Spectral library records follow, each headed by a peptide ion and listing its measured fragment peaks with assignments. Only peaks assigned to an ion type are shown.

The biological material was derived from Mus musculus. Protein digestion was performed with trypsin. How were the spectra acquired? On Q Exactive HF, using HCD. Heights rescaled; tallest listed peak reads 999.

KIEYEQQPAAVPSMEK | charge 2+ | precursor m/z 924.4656
129.103 274 y1-H2O
130.086 53 y1-NH3
147.113 103 y1
240.135 27 int. PAA
242.185 16 b2
258.145 54 y2-H2O
276.155 93 y2
339.204 27 int. PAAV
353.219 21 b3-H2O
371.230 63 b3
407.198 68 y3
445.177 90 int. PSME
494.229 24 y4
534.293 32 b4
573.268 80 y5-H2O
591.282 999 y5
663.334 30 b5
690.350 127 y6
761.388 28 y7
901.444 50 b7-H2O
902.433 51 b7-NH3
915.945 78 p-NH3++
919.451 168 b7
929.478 461 y9
1040.503 55 y10-NH3
1057.542 28 y10
1087.540 21 b9
1141.552 23 b10-NH3
1158.571 96 b10
1185.593 54 y11
1240.623 66 b11-NH3
1257.647 356 b11
1314.634 31 y12
1315.630 33 y12 M+1
1477.698 62 y13
1606.740 23 y14
Match probability: 99%

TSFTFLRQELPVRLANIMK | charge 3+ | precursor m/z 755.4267
102.056 72 immonium E
104.053 396 immonium M
120.081 355 immonium F
129.102 512 y1-H2O
130.086 431 y1-NH3
147.113 707 y1
161.092 145 a2
169.134 267 int. PV-CO
183.150 65 int. LP-CO
189.087 149 b2
197.129 161 int. PV
211.144 79 int. LP
278.153 312 y2
318.146 59 b3-H2O
521.315 67 y9++
577.857 208 y10++
749.419 84 p-H2O+++
749.753 155 p-NH3+++
853.451 53 b7
880.488 62 b15++
937.521 999 b16++
965.066 118 y16++
994.063 729 b17++
1038.593 154 y17++
1041.631 143 y9
1059.582 615 b18++
1110.557 241 b9
1223.646 72 b10
Match probability: 99%

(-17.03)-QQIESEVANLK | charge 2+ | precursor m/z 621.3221
101.071 252 immonium Q
129.102 828 y1-H2O
130.086 620 y1-NH3
147.113 999 y1
240.098 588 b2
260.197 245 y2
325.188 298 a3
353.183 363 b3
374.239 259 y3
445.279 428 y4
544.346 252 y5
760.422 693 y7
889.462 561 y8
Match probability: 99%

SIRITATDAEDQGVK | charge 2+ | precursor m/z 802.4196
101.072 48 immonium Q
129.103 232 y1-H2O
130.087 278 y1-NH3
147.113 590 y1
173.128 102 a2
201.125 30 b2
244.094 48 int. DQ
246.181 129 y2
303.204 251 y3
340.199 125 b3-NH3
357.224 105 b3
413.250 55 y4-H2O
414.234 250 y4-NH3
431.262 537 y4
465.261 34 b9++
470.311 31 b4
520.777 35 b10-H2O++
529.775 34 b10++
546.294 111 y5
587.298 39 b11++
642.404 45 b6
651.313 45 b12++
670.830 39 b13-H2O++
679.832 279 b13++
743.440 54 b7
746.371 245 y7
793.404 249 p-H2O++
793.912 337 p-NH3++
858.466 547 b8
861.408 33 y8
929.503 175 b9
962.437 46 y9
1058.550 351 b10
1134.527 143 y11
1173.576 999 b11
1247.600 64 y12
1301.643 199 b12
1330.659 33 a13
1358.654 294 b13
1429.728 135 a14
1457.722 346 b14
Match probability: 99%